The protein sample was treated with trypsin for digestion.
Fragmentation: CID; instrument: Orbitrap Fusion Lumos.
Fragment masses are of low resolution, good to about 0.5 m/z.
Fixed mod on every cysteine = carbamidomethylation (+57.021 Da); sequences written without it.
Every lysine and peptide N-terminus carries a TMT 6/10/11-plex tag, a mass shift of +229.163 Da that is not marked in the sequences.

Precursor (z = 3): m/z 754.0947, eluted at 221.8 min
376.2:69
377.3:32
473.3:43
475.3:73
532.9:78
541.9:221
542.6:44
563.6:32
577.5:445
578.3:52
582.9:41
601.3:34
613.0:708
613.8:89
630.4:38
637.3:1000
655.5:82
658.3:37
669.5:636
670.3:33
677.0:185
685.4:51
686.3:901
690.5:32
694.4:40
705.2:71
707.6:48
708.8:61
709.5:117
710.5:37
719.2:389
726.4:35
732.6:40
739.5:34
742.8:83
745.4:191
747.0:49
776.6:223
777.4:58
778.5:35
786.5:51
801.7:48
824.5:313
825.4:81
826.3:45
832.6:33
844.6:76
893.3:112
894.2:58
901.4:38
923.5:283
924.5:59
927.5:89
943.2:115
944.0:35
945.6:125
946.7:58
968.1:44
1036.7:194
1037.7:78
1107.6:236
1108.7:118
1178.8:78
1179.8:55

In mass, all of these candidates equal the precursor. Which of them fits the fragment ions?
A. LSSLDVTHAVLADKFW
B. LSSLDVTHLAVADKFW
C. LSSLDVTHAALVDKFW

Choose C, LSSLDVTHAALVDKFW. Matches among the b and y ions: 14 for A, 13 for B and 18 for C.

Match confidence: almost certain, 99%
Peak labels: [(541.9, "b8++"), (577.5, "b9++"), (613.0, "b10++"), (630.4, "b4"), (637.3, "b14+++"), (658.3, "y9++"), (669.5, "b11++"), (686.3, "b15+++"), (709.5, "y3"), (710.5, "y3 iso1"), (719.2, "b12++"), (745.4, "b5"), (776.6, "b13++"), (824.5, "y4"), (825.4, "y4 iso1"), (844.6, "b6"), (923.5, "y5"), (924.5, "y5 iso1"), (927.5, "b7-H2O"), (945.6, "b7"), (946.7, "b7 iso1"), (1036.7, "y6"), (1037.7, "y6 iso1"), (1107.6, "y7"), (1108.7, "y7 iso1"), (1178.8, "y8"), (1179.8, "y8 iso1")]